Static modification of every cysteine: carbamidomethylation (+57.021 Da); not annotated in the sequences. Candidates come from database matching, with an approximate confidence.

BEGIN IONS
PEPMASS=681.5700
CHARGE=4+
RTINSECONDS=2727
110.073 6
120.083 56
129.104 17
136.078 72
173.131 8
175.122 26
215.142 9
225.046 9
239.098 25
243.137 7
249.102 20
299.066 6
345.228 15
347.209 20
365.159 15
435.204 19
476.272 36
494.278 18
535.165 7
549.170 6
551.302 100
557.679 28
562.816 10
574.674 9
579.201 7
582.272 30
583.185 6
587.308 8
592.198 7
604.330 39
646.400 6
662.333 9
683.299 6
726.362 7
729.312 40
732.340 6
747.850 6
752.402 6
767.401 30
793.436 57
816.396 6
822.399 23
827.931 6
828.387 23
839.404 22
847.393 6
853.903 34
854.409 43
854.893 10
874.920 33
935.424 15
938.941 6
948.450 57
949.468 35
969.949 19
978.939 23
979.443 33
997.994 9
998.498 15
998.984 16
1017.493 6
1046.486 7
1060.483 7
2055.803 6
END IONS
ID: RYDFM[Oxidation]VFAYREPDYSYQMAVR - 0.99
Modified residues: oxidation on M5
Precursor mass error: +7.4 ppm
Bond coverage: 14 of 20
Observed mass: 2722.251 Da
Annotation:
- 175.122: y1+
- 345.228: y3+
- 476.272: y4+
- 604.330: y5+
- 767.401: y6+
- 854.409: y7+
- 1017.493: y8+
- 839.404: y13++
- 874.920: y14++
- 948.450: y15++
- 997.994: y16++
- 435.204: b3+
- 582.272: b4+
- 729.312: b5+
- 365.159: b5++
- 828.387: b6+
- 1046.486: b8+
- 747.850: b11++
- 853.903: b13++
- 935.424: b14++
- 978.939: b15++
- 1060.483: b16++
- 587.308: y5-NH3+
- 969.949: b15-H2O++
- 120.083: immonium F
- 136.078: immonium Y
- 979.443: b15++ isotope
- 998.498: y16++ isotope

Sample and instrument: Species of origin: Homo sapiens. Protease: trypsin. Precursors were fragmented using HCD.